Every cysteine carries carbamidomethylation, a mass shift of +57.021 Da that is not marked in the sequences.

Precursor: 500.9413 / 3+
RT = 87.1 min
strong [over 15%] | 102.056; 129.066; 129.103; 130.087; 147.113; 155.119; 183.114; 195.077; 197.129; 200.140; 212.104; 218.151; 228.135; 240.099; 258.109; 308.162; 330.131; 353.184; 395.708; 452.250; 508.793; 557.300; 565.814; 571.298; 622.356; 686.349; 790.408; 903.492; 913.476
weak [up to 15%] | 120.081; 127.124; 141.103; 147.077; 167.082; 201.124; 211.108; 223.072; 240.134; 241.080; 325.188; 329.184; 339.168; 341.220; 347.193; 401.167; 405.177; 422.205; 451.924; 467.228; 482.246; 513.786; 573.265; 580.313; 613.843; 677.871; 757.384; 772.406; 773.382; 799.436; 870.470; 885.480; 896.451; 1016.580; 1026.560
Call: EQLNLLSRAEEAK
Probability: 99%
Other possibilities: none
Molecular formula: C63H109N19O23
Mass error: +5.1 ppm
Intensity explained: 70%
Bonds covered: 8 of 12
From protein: Golgin subfamily B member 1 (GOLGB1, Q14789)
Species: Homo sapiens
Order not fixed by the main ion series: E1-Q2, S7-E10
Interpreted peaks:
a1 102.056
y1-H2O 129.103
y1-NH3 130.087
y1 147.113
y2-H2O 200.140
y2-NH3 201.124
y2 218.151
int(LN) 228.135
b2-H2O 240.099
b2-NH3 241.080
b2 258.109
y3-H2O 329.184
int(AEE) 330.131
int(LNL) 341.220
y3 347.193
b3-H2O 353.184
y7++ 395.708
int(AEEA) 401.167
y8++ 452.250
b4-H2O 467.228
y9++ 508.793
y10-NH3++ 557.300
y10++ 565.814
b5-H2O 580.313
y11-NH3++ 613.843
y11++ 622.356
y12-NH3++ 677.871
y6-NH3 686.349
y7-NH3 773.382
y7 790.408
y8-H2O 885.480
y8 903.492
y9 1016.580

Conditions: Sample origin: Homo sapiens. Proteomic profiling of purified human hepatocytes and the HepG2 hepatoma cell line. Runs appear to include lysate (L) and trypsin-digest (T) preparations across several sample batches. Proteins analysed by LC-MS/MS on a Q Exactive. The sample: method: Q Exactive, LC-MS/MS. For digestion, trypsin was used. Fragmentation = HCD.